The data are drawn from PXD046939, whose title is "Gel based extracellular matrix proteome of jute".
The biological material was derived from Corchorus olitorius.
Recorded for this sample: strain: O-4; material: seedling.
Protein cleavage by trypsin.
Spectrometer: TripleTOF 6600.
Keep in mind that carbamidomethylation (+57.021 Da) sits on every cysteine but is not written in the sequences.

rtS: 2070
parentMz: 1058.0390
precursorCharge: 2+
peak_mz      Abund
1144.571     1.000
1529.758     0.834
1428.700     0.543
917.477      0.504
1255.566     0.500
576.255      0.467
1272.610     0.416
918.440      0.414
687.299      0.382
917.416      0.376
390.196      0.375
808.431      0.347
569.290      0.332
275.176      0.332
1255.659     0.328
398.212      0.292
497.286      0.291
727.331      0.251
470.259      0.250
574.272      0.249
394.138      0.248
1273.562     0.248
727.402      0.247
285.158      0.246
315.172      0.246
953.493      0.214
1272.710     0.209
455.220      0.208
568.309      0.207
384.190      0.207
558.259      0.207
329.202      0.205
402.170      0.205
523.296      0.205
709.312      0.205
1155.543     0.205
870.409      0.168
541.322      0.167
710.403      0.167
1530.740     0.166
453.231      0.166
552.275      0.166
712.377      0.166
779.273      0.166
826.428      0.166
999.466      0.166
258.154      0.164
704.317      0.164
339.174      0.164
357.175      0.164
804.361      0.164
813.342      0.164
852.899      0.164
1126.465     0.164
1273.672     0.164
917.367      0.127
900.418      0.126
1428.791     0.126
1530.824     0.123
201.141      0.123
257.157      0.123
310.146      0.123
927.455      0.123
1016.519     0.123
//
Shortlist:
#1 ASISNLTGVQGAVNVQGEDQK | 99%
Chemical formula: C87H147N27O34; Calculated monoisotopic mass: 2114.0604 Da; Error: +1.5 ppm; Bond coverage: 10 of 20; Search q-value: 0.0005; Protein: fructose-bisphosphatase (COLO4_14651, A0A1R3JRM5); Residues the ladder does not order: A1-L6, G8-V9, G11-A12, N14-V15, G17-E18, Q20-K21
Labelled peaks: {"275.176": "y2", "390.196": "y3", "576.255": "y5", "704.317": "y6", "917.416": "y8", "1016.519": "y9", "1144.571": "y11", "1272.610": "y12", "1428.700": "y14", "1529.758": "y15", "257.157": "y2-H2O", "258.154": "y2-NH3", "558.259": "y5-H2O", "687.299": "y6-NH3", "900.418": "y8-NH3", "999.466": "y9-NH3", "1255.566": "y12-NH3", "870.409": "y17-NH3++", "455.220": "b5-H2O", "568.309": "b6-H2O", "569.290": "b6-NH3", "727.331": "b8-NH3", "826.428": "b9-NH3", "953.493": "b10-H2O", "285.158": "internal GVQ", "1530.740": "y15 M+1"}